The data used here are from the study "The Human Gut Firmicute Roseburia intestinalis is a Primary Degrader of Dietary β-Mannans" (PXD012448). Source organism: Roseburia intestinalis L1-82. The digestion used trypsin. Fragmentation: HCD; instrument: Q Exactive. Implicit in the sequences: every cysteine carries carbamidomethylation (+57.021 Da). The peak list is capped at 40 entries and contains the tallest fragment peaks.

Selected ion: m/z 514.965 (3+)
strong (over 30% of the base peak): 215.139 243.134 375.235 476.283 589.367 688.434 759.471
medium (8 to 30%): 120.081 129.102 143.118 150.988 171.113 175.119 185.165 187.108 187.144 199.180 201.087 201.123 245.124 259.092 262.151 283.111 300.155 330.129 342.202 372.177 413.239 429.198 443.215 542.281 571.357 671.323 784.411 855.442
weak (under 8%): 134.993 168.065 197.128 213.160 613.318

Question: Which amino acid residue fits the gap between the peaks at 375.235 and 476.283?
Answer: A residue mass of 101.048, that of threonine (T), matches the observed gap of 101.048.

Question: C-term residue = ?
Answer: Arginine, written R.

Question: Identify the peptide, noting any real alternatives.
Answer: LEVAEEIAVLTISR, probability 0.99

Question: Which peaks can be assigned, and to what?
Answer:
| m/z | ion |
|---|---|
| 143.118 | int VA-CO |
| 171.113 | int VA |
| 175.119 | y1 |
| 185.165 | int VL-CO |
| 201.087 | int AE |
| 201.123 | int IS |
| 213.160 | int VL |
| 215.139 | a2 |
| 243.134 | b2 |
| 245.124 | y2-NH3 |
| 259.092 | int EE |
| 262.151 | y2 |
| 300.155 | int EVA |
| 330.129 | int AEE |
| 342.202 | b3 |
| 372.177 | int EEI |
| 375.235 | y3 |
| 413.239 | b4 |
| 429.198 | int EVAE |
| 443.215 | int AEEI |
| 476.283 | y4 |
| 542.281 | b5 |
| 571.357 | y5-H2O |
| 589.367 | y5 |
| 671.323 | b6 |
| 688.434 | y6 |
| 759.471 | y7 |
| 784.411 | b7 |
| 855.442 | b8 |

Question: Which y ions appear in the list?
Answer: y1, y2, y3, y4, y5, y6 and y7.

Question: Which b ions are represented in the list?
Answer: b2, b3, b4, b5, b6, b7 and b8.

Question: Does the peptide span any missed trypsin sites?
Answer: No missed cleavages.